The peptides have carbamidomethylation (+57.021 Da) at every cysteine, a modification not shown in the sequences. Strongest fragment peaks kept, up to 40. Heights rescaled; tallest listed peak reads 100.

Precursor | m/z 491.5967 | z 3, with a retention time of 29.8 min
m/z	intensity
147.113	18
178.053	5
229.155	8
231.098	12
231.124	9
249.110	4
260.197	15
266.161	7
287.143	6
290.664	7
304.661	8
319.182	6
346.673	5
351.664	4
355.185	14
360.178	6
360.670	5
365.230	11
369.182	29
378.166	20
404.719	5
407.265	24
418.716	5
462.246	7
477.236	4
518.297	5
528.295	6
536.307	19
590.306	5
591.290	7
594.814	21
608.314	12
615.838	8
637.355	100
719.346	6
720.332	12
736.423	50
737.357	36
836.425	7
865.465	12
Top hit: KHVNEEVTEFLK
Chance of being right: 99%
Mods: none; Elemental formula: C66H105N17O21; Theoretical neutral mass: 1471.7671 Da; Precursor mass error: +0.8 ppm; Bonds covered: 9 of 11; Protein: Little elongation complex subunit 2 (ICE2, Q659A1); Protein positions: 140-151; Neutral mass: 1471.768 Da
Annotation:
- 147.113: y1
- 231.098: internal TE
- 260.197: y2
- 266.161: b2
- 304.661: b5++
- 319.182: y5++
- 360.178: b6-H2O++
- 360.670: b6-NH3++
- 365.230: b3
- 369.182: b6++
- 378.166: internal TEF
- 407.265: y3
- 418.716: b7++
- 462.246: b4-NH3
- 477.236: internal VTEF
- 518.297: y4-H2O
- 536.307: y4
- 590.306: b5-H2O
- 591.290: b5-NH3
- 608.314: b5
- 637.355: y5
- 719.346: b6-H2O
- 720.332: b6-NH3
- 736.423: y6
- 737.357: b6
- 836.425: b7
- 865.465: y7

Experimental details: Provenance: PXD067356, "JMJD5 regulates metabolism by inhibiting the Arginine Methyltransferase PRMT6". Species listed for the study: Homo sapiens and Mus musculus. Experimental condition: genotype: JMJD5 catalytically dead mutant. Proteins were subjected to digestion with trypsin. The measurements used Orbitrap Fusion Lumos as the mass spectrometer and HCD for fragmentation.